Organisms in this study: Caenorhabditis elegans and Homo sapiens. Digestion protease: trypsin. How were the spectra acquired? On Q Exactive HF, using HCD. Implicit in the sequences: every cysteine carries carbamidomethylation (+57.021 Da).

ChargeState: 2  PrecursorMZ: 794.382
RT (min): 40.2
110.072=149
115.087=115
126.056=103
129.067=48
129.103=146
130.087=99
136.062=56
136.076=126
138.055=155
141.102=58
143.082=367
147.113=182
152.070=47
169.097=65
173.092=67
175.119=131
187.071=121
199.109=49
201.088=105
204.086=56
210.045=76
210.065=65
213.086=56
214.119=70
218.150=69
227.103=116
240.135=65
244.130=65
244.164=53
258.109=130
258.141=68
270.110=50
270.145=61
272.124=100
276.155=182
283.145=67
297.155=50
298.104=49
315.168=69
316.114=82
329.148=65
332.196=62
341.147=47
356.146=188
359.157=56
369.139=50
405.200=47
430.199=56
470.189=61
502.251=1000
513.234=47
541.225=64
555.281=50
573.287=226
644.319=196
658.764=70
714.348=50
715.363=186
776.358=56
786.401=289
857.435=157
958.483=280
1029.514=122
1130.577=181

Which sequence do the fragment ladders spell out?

The 2+ precursor ion, m/z 794.382, has neutral mass 1586.749 Da.

Reading the y ions from the C-terminus, with water plus a proton (19.018) as the start:
y1 147.113: +128.095 = K
y2 276.155: +129.042 = E
y3 405.200: +129.045 = E
y4 502.251: +97.051 = P
y5 573.287: +71.036 = A
y6 644.319: +71.032 = A
y7 715.363: +71.044 = A
y8 786.401: +71.038 = A
y9 857.435: +71.034 = A
y10 958.483: +101.048 = T
y11 1029.514: +71.031 = A
y12 1130.577: +101.063 = T
Delta (MH+ - last y): 457.18 = an unread stretch

b series | from N-terminus | start H+ (1.007):
b2 143.082: +142.075 = maybe A + A
b3 272.124: +129.042 = E
b4 329.148: +57.024 = G

Given the precursor mass, the b ion at 329.148 and the y ion at 1130.577 break bonds that are 129.04 apart: E

These singly charged ions give only part of the sequence: (142.075 Da)EGETATAAAAAPEEK.

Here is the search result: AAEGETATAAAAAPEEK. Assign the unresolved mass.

142.075 = AA (calculated 142.074)
The whole peptide comes to 1586.742 Da, against 1586.749 measured.

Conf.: almost certain, 99%
Ion assignments: 115.087 [a2]; 129.103 [y1-18]; 130.087 [y1-17]; 141.102 [internal AP-28]; 143.082 [b2]; 147.113 [y1]; 169.097 [internal AP]; 173.092 [internal TA]; 187.071 [internal EG]; 199.109 [internal PE-28]; 201.088 [internal AE]; 214.119 [internal AAA]; 227.103 [internal PE]; 240.135 [internal AAP]; 244.130 [a3]; 258.109 [internal AEG]; 258.141 [y2-18]; 272.124 [b3]; 276.155 [y2]; 298.104 [internal EGE-18]; 315.168 [internal ATAA]; 316.114 [internal EGE]; 329.148 [b4]; 356.146 [internal PEE]; 359.157 [internal GETA]; 405.200 [y3]; 502.251 [y4]; 541.225 [b6-18]; 555.281 [y5-18]; 573.287 [y5]; 644.319 [y6]; 715.363 [y7]; 786.401 [y8]; 857.435 [y9]; 958.483 [y10]; 1029.514 [y11]; 1130.577 [y12]